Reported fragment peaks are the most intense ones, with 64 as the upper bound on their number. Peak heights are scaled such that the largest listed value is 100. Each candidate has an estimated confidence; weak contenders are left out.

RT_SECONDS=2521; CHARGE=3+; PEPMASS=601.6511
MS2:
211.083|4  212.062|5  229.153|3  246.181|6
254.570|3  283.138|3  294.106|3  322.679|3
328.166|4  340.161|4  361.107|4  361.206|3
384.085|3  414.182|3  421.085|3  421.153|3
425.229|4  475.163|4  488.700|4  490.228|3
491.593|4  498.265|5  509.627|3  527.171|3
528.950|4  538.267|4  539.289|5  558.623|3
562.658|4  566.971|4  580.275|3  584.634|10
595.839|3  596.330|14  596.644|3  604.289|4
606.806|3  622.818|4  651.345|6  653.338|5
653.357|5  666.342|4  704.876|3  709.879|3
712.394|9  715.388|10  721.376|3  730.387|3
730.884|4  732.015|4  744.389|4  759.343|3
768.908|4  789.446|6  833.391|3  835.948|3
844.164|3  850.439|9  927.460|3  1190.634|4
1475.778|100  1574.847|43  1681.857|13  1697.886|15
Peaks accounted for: y2 (246.18); y3 (361.21); y6 (712.39); y7(2+) (425.23); y9(2+) (539.29); y10 (1190.63); y10(2+) (595.84); y12(2+) (709.88); y13 (1475.78); y14 (1574.85); b3 (328.17); b5 (498.27); b12(2+) (653.34); y2-NH3 (229.15); y15-H2O(2+) (835.95); b2-H2O (211.08); b2-NH3 (212.06)
ID: NNVGLDLLDHLTHN[Deamidated]VK
Est. probability: 98%
Elemental formula: C78H127N23O26
Explained intensity: 48%
Bond coverage: 11 of 15

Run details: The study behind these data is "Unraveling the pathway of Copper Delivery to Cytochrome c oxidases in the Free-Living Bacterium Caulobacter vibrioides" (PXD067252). The sample originates from Caulobacter vibrioides NA1000. Conditions of this sample: strain: NA1000; material: whole cells. The digesting enzyme was trypsin. Instrument: timsTOF Pro.